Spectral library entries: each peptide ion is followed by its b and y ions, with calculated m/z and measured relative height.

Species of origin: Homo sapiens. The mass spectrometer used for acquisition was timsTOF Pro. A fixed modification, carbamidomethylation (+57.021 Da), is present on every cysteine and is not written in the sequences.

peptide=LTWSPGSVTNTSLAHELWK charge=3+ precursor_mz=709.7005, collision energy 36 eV
401.218: 346 "b(3)+"; 488.250: 534 "b(4)+"
492.269: 999 "y(8)++"; 575.319: 221 "y(4)+"
650.338: 539 "y(11)++"; 712.378: 363 "y(5)+"
783.415: 375 "y(6)+"; 820.426: 601 "y(15)++"
863.942: 454 "y(16)++"; 956.981: 545 "y(17)++"
983.531: 318 "y(8)+"; 1007.505: 443 "y(18)++"
1084.579: 471 "y(9)+"; 1198.621: 329 "y(10)+"
1415.717: 51 "b(14)+"

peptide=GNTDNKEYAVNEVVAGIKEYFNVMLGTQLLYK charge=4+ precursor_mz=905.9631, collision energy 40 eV
310.176: 432 "y(2)+"; 423.260: 601 "y(3)+"
533.802: 957 "y(9)++"; 536.344: 398 "y(4)+"
668.294: 550 "b(12)++"; 717.828: 770 "b(13)++"
795.423: 508 "y(13)++"; 822.472: 525 "y(7)+"
922.390: 719 "b(8)+"; 923.992: 999 "y(15)++"
935.556: 838 "y(8)+"; 1016.503: 728 "b(19)++"
1066.597: 449 "y(9)+"; 1092.496: 703 "b(10)+"
1094.098: 804 "y(19)++"

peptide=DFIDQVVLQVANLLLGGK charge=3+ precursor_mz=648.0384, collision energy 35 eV
376.187: 417 "b(3)+"; 487.324: 398 "y(5)+"
600.408: 534 "y(6)+"; 619.272: 213 "b(5)+"
714.451: 999 "y(7)+"; 718.341: 776 "b(6)+"
785.488: 669 "y(8)+"; 884.556: 97 "y(9)+"

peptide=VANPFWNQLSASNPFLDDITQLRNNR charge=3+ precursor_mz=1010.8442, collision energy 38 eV
529.277: 699 "b(5)+"; 715.356: 566 "b(6)+"
937.479: 893 "y(16)++"; 957.458: 690 "b(8)+"
980.995: 999 "y(17)++"; 1158.588: 539 "y(20)++"
1251.628: 796 "y(21)++"; 1314.664: 637 "b(23)++"

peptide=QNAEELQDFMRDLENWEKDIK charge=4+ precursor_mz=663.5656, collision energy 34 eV
260.197: 506 "y(2)+"; 409.724: 927 "y(6)++"
443.188: 552 "b(4)+"; 466.745: 579 "y(7)++"
503.319: 394 "y(4)+"; 572.231: 401 "b(5)+"
632.361: 808 "y(5)+"; 723.373: 670 "y(11)++"
788.893: 493 "y(12)++"; 818.441: 361 "y(6)+"
862.427: 999 "y(13)++"; 919.941: 342 "y(14)++"
928.401: 769 "b(8)+"; 932.484: 559 "y(7)+"
983.970: 579 "y(15)++"; 1105.033: 782 "y(17)++"

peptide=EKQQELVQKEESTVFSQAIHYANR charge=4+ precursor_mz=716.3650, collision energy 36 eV
360.199: 788 "y(3)+"; 514.262: 435 "b(4)+"
523.262: 170 "y(4)+"; 530.270: 374 "y(9)++"
603.804: 999 "y(10)++"; 660.321: 258 "y(5)+"
703.862: 380 "y(12)++"; 728.868: 775 "b(12)++"
747.378: 714 "y(13)++"; 773.405: 279 "y(6)+"
811.900: 415 "y(14)++"; 828.926: 421 "b(14)++"
855.457: 299 "b(7)+"; 876.421: 544 "y(15)++"
972.501: 523 "y(8)+"; 1004.498: 170 "y(17)++"
1045.524: 870 "b(18)++"; 1054.032: 313 "y(18)++"
1206.601: 251 "y(10)+"; 1493.750: 61 "y(13)+"